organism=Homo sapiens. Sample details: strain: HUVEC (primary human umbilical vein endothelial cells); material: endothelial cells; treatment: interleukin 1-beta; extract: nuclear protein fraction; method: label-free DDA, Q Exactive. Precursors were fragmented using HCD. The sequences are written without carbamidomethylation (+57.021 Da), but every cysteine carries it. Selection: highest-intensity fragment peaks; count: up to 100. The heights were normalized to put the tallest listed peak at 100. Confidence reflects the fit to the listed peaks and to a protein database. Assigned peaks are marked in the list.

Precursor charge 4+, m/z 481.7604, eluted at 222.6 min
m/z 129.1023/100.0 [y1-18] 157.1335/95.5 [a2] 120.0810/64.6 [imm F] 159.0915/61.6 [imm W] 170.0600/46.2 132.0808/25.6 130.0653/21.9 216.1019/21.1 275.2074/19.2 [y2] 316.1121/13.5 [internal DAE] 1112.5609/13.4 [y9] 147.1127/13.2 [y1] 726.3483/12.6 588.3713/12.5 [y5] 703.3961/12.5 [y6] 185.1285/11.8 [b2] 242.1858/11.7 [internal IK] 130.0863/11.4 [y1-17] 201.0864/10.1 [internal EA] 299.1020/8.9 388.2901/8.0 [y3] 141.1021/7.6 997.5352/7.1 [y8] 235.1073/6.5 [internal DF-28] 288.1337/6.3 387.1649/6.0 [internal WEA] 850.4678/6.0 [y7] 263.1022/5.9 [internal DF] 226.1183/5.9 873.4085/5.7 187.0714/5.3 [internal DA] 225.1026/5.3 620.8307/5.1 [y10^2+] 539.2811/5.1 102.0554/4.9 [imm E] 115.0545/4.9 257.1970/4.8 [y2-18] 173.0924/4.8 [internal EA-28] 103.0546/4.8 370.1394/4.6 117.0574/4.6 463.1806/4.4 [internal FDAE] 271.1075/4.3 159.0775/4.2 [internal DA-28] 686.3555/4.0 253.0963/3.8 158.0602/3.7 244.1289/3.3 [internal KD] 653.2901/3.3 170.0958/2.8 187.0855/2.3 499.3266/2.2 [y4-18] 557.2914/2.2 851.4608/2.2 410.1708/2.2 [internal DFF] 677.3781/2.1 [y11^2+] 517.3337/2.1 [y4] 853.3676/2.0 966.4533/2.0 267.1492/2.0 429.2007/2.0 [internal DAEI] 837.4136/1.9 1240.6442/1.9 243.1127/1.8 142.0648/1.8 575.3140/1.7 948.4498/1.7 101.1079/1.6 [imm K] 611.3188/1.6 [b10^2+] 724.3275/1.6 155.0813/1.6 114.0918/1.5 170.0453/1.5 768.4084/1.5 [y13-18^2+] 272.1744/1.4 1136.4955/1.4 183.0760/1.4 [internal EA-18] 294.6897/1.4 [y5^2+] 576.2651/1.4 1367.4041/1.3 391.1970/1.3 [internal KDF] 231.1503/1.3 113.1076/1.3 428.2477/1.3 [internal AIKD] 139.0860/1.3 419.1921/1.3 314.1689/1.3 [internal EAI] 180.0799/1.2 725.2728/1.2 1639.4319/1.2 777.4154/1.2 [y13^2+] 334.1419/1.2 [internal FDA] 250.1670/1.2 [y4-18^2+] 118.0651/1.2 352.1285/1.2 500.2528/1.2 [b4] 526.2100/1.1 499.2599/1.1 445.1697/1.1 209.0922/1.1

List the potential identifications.
  AIWEAIKDFFDAEIKK, firm

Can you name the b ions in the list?
b2, b4 and b10.

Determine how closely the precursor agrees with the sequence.
Calculated m/z: 481.7608; error: -0.9 ppm.

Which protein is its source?
Bifunctional glutamate/proline--tRNA ligase (EPRS1, P07814), residues 1055 to 1070.